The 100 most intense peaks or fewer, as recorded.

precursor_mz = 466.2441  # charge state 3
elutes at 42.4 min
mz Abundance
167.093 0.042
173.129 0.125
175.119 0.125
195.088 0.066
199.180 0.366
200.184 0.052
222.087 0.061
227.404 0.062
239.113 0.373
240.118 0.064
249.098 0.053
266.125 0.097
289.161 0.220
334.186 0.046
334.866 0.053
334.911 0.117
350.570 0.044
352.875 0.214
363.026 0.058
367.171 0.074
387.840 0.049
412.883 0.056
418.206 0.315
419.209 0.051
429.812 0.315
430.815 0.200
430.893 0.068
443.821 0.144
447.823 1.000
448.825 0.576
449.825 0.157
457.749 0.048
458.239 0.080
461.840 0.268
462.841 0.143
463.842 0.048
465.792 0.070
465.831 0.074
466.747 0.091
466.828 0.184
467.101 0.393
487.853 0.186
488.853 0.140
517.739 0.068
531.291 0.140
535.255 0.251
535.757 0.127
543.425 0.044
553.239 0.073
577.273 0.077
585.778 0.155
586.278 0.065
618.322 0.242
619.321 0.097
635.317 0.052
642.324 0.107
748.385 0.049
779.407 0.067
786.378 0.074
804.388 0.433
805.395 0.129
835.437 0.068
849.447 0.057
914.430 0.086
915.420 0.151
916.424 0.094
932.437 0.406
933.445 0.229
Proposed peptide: LLTHQGESIENR (prob. 99%)
Mods: none | Chemical formula: C58H97N19O21 | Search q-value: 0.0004 | Protein match: Pneumolysin (ply, Q04IN8) | Residues: 20-31 | Taxon: Streptococcus pneumoniae
Peak annotations:
y1 175.119
a2 199.180
a2 iso1 200.184
internal TH 239.113
internal TH iso1 240.118
internal HQ 266.125
y2 289.161
internal THQ 367.171
y3 418.206
y3 iso1 419.209
y4 531.291
y9^2 535.255
y9^2 iso1 535.757
y10-NH3^2 577.273
y10^2 585.778
y10^2 iso1 586.278
y5 618.322
y5 iso1 619.321
y11^2 642.324
b7 779.407
y7-H2O 786.378
y7 804.388
y7 iso1 805.395
y8-H2O 914.430
y8-NH3 915.420
y8-NH3 iso1 916.424
y8 932.437
y8 iso1 933.445

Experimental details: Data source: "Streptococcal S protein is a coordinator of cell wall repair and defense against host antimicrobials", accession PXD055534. The analysed material came from Streptococcus pneumoniae D39. The study examines how the conserved streptococcal S protein (Ess) coordinates cell wall repair and modification in Streptococcus pneumoniae. Proteins interacting with the S protein were identified by GFP-Trap pull-down of a GFP-Ess fusion strain compared with a strain expressing GFP alone as a negative control, followed by LC-MS/MS. The sample: strain: D39; material: cell lysate; medium: C+Y medium; time: exponential phase (OD600 0.2); extract: GFP-Trap pull-down. Peptides were generated by digestion with trypsin. The mass spectrometer used for acquisition was Orbitrap Exploris 480.